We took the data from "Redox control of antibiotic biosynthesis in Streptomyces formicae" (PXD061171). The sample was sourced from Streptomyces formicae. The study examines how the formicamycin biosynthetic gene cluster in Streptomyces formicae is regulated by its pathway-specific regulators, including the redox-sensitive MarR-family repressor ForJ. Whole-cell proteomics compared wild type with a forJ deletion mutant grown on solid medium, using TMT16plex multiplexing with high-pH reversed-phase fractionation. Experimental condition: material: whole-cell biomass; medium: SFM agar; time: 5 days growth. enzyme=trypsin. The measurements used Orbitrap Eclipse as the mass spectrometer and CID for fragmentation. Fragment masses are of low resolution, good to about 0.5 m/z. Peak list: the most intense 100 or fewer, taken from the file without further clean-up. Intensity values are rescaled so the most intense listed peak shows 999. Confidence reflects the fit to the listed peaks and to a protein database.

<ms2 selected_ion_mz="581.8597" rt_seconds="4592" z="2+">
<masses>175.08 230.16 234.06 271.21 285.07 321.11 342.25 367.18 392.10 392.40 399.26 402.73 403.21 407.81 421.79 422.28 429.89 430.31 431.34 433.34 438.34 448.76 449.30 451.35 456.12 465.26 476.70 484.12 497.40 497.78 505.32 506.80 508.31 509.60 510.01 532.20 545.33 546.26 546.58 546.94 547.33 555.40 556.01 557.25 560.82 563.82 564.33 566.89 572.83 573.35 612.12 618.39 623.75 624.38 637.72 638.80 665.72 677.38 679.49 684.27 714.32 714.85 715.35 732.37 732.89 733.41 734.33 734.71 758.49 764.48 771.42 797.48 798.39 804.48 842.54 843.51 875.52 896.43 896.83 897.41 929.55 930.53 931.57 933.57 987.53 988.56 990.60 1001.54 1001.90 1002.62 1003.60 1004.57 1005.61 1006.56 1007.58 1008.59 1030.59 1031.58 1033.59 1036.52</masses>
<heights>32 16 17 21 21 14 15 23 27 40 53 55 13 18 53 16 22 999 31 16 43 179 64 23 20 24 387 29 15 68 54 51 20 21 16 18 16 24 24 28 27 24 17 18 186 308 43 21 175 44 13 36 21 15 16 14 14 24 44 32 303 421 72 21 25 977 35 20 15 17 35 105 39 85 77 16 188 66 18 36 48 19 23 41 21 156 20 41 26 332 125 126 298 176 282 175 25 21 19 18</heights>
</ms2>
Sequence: [+304.2071]-SLLDAALR 99%
Modifications: a TMTpro tag on the N-terminus | Molecular formula: C45[13C]7H92N12[15N]2O15 | Backbone bonds with an ion: 7 of 7 | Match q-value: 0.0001 | Taxon: Streptomyces formicae | Order not shown by the fragments: none
Interpreted peaks: 430.31 y4 | 733.41 b4 | 875.52 b6 | 572.83 precursor-H2O^2 | 988.56 b7 | 804.48 b5 | 505.32 b2 | 618.39 b3 | 771.42 y7 | 734.33 b4 M+1 | 175.08 y1 | 431.34 y4 M+1 | 271.21 y2-NH3